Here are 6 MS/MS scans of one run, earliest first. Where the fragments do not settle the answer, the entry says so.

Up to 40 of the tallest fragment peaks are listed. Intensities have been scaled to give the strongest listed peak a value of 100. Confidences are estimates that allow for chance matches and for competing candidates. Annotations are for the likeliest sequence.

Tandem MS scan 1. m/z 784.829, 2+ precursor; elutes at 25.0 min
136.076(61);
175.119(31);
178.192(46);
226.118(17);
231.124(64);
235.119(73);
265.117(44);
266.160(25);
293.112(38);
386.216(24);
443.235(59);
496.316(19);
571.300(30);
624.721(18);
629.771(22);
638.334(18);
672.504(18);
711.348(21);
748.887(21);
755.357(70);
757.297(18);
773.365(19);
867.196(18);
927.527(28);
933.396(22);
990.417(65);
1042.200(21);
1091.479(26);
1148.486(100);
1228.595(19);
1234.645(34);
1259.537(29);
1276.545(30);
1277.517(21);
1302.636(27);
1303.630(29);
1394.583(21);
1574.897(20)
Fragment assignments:
  175.119 y1
  386.216 y3
  443.235 y4
  571.300 y5
  773.365 y6
  933.396 y7
  990.417 y8
  1148.486 y10
  1276.545 y11
  293.112 b2
  629.771 y11-H2O^2
  265.117 a2
  136.076 Imm-Y
Peptide call: YEQGTGC(cam)W(ox)QGPNR
P(correct): 0.90
Bond coverage: 9 of 12 | From protein: Glucosidase 2 subunit beta (PRKCSH, P14314) | Residues the ladder does not order: Y1-E2, G4-T5, P11-N12

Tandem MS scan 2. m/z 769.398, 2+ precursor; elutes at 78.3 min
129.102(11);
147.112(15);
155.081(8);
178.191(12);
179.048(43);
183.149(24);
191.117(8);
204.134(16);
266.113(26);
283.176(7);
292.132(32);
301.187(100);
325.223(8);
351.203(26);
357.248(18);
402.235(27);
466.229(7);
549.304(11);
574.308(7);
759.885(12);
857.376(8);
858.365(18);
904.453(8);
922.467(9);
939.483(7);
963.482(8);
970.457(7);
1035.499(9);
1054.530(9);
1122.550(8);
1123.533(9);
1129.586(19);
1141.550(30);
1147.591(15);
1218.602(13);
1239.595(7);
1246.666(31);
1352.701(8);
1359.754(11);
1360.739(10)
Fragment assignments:
  179.048 y1
  292.132 y2
  325.223 b3
  1147.591 b11
  574.308 b11^2
  1246.666 b12
  1359.754 b13
  1129.586 b11-H2O
Peptide call: KPVPPSPEDLSVIC(cam)
P(correct): 0.85
Bond coverage: 4 of 13 | From protein: Long-chain-fatty-acid--CoA ligase 5 (ACSL5, Q9ULC5) | Termini: one end was not made by the enzyme | Residues the ladder does not order: K1-V3, P4-S11

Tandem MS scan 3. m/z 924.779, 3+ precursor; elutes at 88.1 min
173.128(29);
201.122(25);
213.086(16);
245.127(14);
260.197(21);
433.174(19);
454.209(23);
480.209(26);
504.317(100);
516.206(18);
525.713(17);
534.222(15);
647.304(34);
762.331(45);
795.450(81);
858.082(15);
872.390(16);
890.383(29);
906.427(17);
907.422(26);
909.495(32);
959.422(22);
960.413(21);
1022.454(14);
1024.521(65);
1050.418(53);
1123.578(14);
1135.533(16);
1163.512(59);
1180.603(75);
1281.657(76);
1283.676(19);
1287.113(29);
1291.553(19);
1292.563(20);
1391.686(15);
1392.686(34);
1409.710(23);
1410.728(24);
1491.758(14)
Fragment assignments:
  260.197 y2
  504.317 y4
  795.450 y7
  909.495 y8
  1024.521 y9
  1123.578 y10
  1180.603 y11
  1281.657 y12
  1409.710 y13
  201.122 b2
  1391.686 y13-H2O
  1392.686 y13-NH3
  173.128 a2
  213.086 int(PN(deam))
  245.127 int(PF)
  433.174 int(PN(deam)GY)
  534.222 int(PN(deam)GYT)
  647.304 int(PN(deam)GYTL)
Peptide call: VTPN(deam)GYTLDQC(cam)IQTGVDNPGHPFIK
P(correct): 0.85
Bond coverage: 10 of 24 | From protein: Creatine kinase S-type, mitochondrial (CKMT2, P17540) | Residues the ladder does not order: V1-T2, P3-I12, P19-H21, P22-F23, I24-K25

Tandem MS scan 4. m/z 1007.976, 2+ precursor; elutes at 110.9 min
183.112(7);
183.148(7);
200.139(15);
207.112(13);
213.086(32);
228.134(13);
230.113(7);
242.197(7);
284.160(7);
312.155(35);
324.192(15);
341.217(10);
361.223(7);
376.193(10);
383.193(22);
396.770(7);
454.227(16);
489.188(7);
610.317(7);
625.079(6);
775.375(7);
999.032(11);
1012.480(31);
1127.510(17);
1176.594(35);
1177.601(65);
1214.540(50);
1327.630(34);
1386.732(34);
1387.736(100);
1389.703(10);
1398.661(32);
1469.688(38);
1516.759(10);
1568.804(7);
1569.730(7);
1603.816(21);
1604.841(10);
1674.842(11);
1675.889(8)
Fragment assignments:
  376.193 y3
  1012.480 y8
  1127.510 y9
  1214.540 y10
  1327.630 y11
  1398.661 y12
  1469.688 y13
  775.375 y6-NH3
  207.112 a2
  312.155 int(PDV)
  383.193 int(PDVA)
  454.227 int(PDVAA)
Peptide call: AYPDVAALSDGYW(diox)VVSNR
P(correct): 0.35

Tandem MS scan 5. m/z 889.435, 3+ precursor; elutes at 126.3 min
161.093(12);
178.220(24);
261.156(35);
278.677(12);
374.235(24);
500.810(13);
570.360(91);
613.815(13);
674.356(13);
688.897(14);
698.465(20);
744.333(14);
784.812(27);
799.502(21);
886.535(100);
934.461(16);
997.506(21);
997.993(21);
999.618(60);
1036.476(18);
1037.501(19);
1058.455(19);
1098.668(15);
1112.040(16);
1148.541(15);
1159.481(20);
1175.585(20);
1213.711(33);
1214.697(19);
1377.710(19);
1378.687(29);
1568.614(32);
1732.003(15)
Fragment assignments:
  261.156 y2
  374.235 y3
  570.360 y5
  698.465 y6
  799.502 y7
  886.535 y8
  999.618 y9
  1098.668 y10
  1213.711 y11
  688.897 y12^2
  997.506 y17^2
  1175.585 y20^2
  1058.455 b9
  1159.481 b10
  1568.614 b13
  161.093 a2
Peptide call: TSQENISFETMYDVLSTKPVLNK, carrying a sodium ion in place of a proton (+21.982 Da) at an undetermined site
P(correct): 0.90
From protein: Acid ceramidase (ASAH1, Q13510)

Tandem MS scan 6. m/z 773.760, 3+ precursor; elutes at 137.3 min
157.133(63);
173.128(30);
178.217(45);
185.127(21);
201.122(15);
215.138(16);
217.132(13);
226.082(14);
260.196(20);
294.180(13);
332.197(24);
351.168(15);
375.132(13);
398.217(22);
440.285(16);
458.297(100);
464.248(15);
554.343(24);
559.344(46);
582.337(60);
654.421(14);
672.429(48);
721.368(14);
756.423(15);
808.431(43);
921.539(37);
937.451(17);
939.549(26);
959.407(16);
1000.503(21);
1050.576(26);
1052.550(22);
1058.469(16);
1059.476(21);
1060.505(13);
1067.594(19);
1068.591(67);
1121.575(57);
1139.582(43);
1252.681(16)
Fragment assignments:
  260.196 y2
  458.297 y4
  559.344 y5
  672.429 y6
  1067.594 y10
  756.423 y14^2
  185.127 b2
  332.197 b3
  582.337 b5
  808.431 b7
  1052.550 b9
  1139.582 b10
  1252.681 b11
  440.285 y4-H2O
  654.421 y6-H2O
  939.549 y9-NH3
  1050.576 y10-NH3
  1121.575 b10-H2O
  157.133 a2
  554.343 a5
  173.128 int(SI-CO)
  201.122 int(SI)
  215.138 int(LT)
  226.082 int(E(-h2o)N)
  398.217 int(FLH)
Peptide call: AIFLHPEPFSIE(-h2o)NGLLTPTLK
P(correct): 0.85
Bond coverage: 11 of 20 | From protein: Long-chain-fatty-acid--CoA ligase 5 (ACSL5, Q9ULC5) | Residues the ladder does not order: A1-I2, L4-H5, P6-E7, P8-F9, E12-L15, P18-T19, L20-K21

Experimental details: Organism(s): Homo sapiens. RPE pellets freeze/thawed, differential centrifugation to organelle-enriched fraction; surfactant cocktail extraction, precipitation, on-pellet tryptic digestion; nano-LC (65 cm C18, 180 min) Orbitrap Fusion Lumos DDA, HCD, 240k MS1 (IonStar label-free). Sample conditions: material: retinal pigment epithelium, organelle-enriched fraction; clinical group: early AMD (Minnesota Grading System stage 2). The protease used was trypsin. The instrument used was Orbitrap Fusion Lumos.